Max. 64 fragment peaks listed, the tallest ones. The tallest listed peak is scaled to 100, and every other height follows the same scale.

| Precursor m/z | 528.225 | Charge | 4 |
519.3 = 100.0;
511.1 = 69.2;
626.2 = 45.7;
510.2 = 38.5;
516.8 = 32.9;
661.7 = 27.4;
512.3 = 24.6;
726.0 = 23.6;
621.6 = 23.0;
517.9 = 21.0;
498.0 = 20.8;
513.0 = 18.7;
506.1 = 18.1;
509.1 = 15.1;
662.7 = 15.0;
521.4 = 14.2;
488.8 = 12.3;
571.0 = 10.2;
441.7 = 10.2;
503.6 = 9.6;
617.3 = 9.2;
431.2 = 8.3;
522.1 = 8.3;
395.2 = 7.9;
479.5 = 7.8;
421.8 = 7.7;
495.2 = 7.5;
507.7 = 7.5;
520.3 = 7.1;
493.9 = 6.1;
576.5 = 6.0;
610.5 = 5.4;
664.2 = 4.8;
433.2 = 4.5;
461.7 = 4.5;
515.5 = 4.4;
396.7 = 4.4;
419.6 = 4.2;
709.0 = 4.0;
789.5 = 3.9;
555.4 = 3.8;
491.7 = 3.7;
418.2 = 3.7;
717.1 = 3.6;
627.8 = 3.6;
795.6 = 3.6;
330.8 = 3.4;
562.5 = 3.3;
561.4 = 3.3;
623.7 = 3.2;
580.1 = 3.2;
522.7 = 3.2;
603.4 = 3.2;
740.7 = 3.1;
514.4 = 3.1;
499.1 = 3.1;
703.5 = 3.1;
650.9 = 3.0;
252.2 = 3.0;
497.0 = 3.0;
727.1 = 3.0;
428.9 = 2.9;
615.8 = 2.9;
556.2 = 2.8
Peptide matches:
- M(+15.99)TPGEQEAESPHSQEGDHK (highly likely)
Mods: oxidation on M1 | Chemical formula: C84H128N26O36S | Intensity explained: 16% | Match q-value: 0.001 | Protein match: Uncharacterized protein (SELMODRAFT_438802, D8QZJ4) | Protein positions: 18-36 | Organism: Selaginella moellendorffii | Neutral mass: 2108.871 Da
Assignments: y17³⁺ = 621.6, y11²⁺ = 626.2, y12²⁺ = 661.7, y13²⁺ = 726.0

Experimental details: The specimen is from Selaginella moellendorffii. The sample: run type: fraction series; material: green tissue; extract: native protein extract, size exclusion chromatography; fraction: SEC fraction 12. Digestion protease: trypsin. Acquired on Orbitrap Fusion Lumos. Low-resolution MS/MS; allow 0.5 m/z on fragment masses.